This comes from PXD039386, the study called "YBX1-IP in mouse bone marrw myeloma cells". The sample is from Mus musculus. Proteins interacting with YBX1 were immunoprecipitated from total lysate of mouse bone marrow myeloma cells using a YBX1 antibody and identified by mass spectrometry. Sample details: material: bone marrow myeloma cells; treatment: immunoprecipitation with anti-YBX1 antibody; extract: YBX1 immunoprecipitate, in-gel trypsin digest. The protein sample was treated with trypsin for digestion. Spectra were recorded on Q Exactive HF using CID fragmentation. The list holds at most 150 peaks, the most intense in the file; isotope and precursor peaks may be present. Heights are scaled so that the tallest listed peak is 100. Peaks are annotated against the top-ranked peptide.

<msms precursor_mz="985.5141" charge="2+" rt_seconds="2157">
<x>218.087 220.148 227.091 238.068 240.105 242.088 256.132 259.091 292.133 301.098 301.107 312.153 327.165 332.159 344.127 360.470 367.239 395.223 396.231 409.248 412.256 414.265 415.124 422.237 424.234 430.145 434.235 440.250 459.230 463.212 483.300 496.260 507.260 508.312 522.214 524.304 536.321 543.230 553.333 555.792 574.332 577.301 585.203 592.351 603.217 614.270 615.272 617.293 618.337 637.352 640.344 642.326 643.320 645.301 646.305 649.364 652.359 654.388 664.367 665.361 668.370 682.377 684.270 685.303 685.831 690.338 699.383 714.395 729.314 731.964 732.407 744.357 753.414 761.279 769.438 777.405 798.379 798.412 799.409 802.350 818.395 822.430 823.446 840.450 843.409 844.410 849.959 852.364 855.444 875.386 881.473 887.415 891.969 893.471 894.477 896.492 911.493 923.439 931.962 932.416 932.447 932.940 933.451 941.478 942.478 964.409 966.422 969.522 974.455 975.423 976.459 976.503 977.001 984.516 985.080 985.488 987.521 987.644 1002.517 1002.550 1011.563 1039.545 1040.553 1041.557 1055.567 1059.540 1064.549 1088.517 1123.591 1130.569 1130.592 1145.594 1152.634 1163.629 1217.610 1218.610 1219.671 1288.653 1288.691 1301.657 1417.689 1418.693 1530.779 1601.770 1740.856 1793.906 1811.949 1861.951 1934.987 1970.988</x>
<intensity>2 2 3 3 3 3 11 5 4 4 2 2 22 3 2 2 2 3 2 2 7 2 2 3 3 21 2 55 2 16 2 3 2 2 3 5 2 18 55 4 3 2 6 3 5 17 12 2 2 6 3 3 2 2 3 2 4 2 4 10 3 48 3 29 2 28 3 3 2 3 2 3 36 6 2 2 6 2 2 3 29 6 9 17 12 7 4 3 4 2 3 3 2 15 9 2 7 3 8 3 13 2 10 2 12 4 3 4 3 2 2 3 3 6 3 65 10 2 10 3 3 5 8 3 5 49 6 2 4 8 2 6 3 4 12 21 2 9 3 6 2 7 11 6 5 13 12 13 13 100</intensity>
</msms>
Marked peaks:
256.132,b2
327.165,b3
412.256,a4
422.237,b4-H2O
440.250,b4
463.212,y4
553.333,b5
654.388,a6
664.367,b6-H2O
682.377,b6
690.338,y6
753.414,b7
818.395,y7
822.430,y16++
840.450,b8
893.471,b9-H2O
894.477,b9-H2O isotope
911.493,b9
976.503,p-H2O++
977.001,p-H2O++ isotope
1002.517,y9
1039.545,b11
1059.540,y10
1130.569,y11
1152.634,b12
1217.610,y12
1288.653,y13
1417.689,y14
1530.779,y15
1793.906,y18-H2O
1811.949,y18
Top candidate: [Carbamidomethyl]-TPAILEASAGAIQNLC[Carbamidomethyl]AGR (90%)
PTMs: carbamidomethylation on the N-terminus and carbamidomethylation on C16; Elemental formula: C82H140N26O28S; Theoretical neutral mass: 1969.0051 Da; Explained intensity: 42%; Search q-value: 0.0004; Observed mass: 1969.014 Da